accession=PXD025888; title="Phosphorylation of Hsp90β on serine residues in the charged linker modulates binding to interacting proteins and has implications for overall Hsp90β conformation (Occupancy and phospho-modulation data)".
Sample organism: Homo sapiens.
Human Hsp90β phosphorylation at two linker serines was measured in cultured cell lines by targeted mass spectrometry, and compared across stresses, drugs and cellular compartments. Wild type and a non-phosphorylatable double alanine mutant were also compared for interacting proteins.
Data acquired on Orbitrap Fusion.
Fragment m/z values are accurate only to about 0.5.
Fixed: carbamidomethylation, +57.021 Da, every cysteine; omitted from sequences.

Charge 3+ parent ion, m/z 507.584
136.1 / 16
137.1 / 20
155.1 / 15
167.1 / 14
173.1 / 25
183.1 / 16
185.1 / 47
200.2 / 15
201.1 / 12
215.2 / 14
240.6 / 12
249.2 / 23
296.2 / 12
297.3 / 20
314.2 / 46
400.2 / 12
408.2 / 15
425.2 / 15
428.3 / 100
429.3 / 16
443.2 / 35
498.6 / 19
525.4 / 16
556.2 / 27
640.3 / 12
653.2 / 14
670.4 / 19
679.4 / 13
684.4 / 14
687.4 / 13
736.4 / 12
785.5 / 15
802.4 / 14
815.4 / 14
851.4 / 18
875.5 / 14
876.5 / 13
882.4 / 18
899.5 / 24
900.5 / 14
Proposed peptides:
#1 FR(+10)NPPGGDNLEER(+10), 0.99
Theoretical neutral mass: 1519.7282 Da
Share of listed intensity explained: 57%
Precursor neutral mass: 1519.730 Da
Order not shown by the fragments: R2-N3
Identified fragments: {"y(1)": 185.1, "b(2)-H2O or y(2)-H2O": 296.2, "y(2) or b(2)": 314.2, "a(3)": 400.2, "b(3)": 428.3, "b(3) isotope": 429.3, "y(3)": 443.2, "b(4)": 525.4, "y(4)": 556.2, "y(5)": 670.4, "b(6)": 679.4, "y(12)++": 687.4, "b(7)": 736.4, "y(6)": 785.5, "b(8)": 851.4, "y(8)-NH3": 882.4, "y(8)": 899.5, "y(8) isotope": 900.5}